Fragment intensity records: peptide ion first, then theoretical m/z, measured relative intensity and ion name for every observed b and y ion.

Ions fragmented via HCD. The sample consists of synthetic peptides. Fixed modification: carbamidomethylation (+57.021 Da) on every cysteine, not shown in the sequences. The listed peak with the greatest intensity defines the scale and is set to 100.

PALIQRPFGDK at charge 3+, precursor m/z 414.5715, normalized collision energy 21
(147.113,9.1) <y1>; (169.097,23.9) <b2>; (262.140,0.8) <y2>; (282.145,0.6) <y5++>; (282.181,8.3) <b3>; (319.161,1.3) <y3>; (340.216,5.6) <b6++>; (360.195,1.3) <y6++>;
(395.265,2.7) <b4>; (424.225,10.6) <y7++>; (462.277,1.2) <b8++>; (466.230,0.5) <y4>; (480.767,28.2) <y8++>; (490.787,1.2) <b9++>; (523.324,0.8) <b5>; (537.309,100.0) <y9++>;
(548.301,22.4) <b10++>; (563.282,4.7) <y5>; (572.827,99.2) <y10++>; (679.425,0.7) <b6>; (847.442,2.5) <y7>; (960.526,1.0) <y8>

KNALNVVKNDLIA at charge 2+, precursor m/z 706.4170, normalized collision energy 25
(203.139,12.9) <y2>; (243.145,6.2) <b2>; (314.182,5.1) <b3>; (316.223,2.0) <y3>; (427.266,11.5) <b4>; (491.296,3.1) <b9++>; (541.309,7.9) <b5>; (545.293,1.1) <y5>;
(548.809,27.6) <b10++>; (585.348,4.8) <y11++>; (605.351,61.4) <b11++>; (640.378,23.1) <b6>; (661.893,100.0) <b12++>; (673.388,11.8) <y6>; (739.446,43.8) <b7>; (772.456,10.3) <y7>;
(867.541,7.9) <b8>; (871.525,3.1) <y8>; (981.584,3.0) <b9>; (985.568,8.3) <y9>; (1096.611,7.0) <b10>; (1098.652,2.7) <y10>; (1169.689,3.9) <y11>; (1209.695,7.9) <b11>;
(1283.732,5.4) <y12>

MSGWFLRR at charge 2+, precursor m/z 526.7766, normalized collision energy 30
(175.119,100.0) <y1>; (219.080,35.5) <b2>; (276.101,14.8) <b3>; (296.190,4.4) <y4++>; (331.220,2.4) <y2>; (389.230,13.0) <y5++>; (417.740,37.3) <y6++>; (444.304,11.2) <y3>;
(461.256,63.6) <y7++>; (462.181,9.1) <b4>; (591.373,24.7) <y4>; (609.249,4.2) <b5>; (777.452,3.8) <y5>; (834.473,15.4) <y6>; (878.434,60.0) <b7>; (921.505,18.8) <y7>

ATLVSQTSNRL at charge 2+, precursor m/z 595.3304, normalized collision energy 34
(132.102,0.2) <y1>; (173.092,11.1) <b2>; (286.176,15.4) <b3>; (288.203,1.8) <y2>; (359.696,0.7) <y6++>; (385.245,4.3) <b4>; (402.246,3.1) <y3>; (403.212,1.1) <y7++>;
(452.746,0.6) <y8++>; (472.277,1.2) <b5>; (489.278,10.6) <y4>; (509.288,0.5) <y9++>; (590.326,23.1) <y5>; (600.335,0.2) <b6>; (718.384,17.3) <y6>; (805.416,100.0) <y7>;
(904.485,35.3) <y8>; (1017.569,10.6) <y9>; (1118.616,0.5) <y10>